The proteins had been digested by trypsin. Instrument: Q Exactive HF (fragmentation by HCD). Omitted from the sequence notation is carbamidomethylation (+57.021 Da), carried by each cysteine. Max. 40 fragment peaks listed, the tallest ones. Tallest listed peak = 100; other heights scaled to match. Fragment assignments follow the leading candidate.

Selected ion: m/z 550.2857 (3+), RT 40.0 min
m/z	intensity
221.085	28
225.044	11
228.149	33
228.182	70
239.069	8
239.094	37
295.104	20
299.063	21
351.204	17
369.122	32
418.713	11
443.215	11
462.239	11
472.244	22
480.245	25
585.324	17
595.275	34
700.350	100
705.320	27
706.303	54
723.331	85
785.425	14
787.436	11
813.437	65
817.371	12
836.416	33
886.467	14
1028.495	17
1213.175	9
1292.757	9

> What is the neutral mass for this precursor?
1647.835 Da, where the mass equals 3 times (m/z − 1.00728).

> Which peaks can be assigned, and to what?
351.204	y3+ +GFK
480.245	y4+ +E
595.275	y5+ +D
723.331	y6+ +Q
836.416	y7+ +I
418.713	y7++
472.244	b4+
585.324	b5+ +L
700.350	b6+ +D
813.437	b7+ +I
462.239	y4-H2O+
705.320	y6-H2O+
706.303	y6-NH3+
443.215	internal DVLD

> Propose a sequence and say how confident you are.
{"KEDVLDIIQDEGFK": "high"}

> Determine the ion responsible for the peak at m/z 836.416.
You are looking at y7+ at m/z 836.416, which corresponds to the last 7 residues (IQDEGFK), charge 1+.

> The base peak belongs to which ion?
m/z 700.350 is due to b6+, that is, the first 6 residues (KEDVLD), charge 1+.

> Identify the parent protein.
Thioredoxin domain-containing protein 3 (NME8, F7A1E6), residues 326 to 339.

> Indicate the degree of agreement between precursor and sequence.
-0.2 ppm, based on a calculated m/z of 550.2858.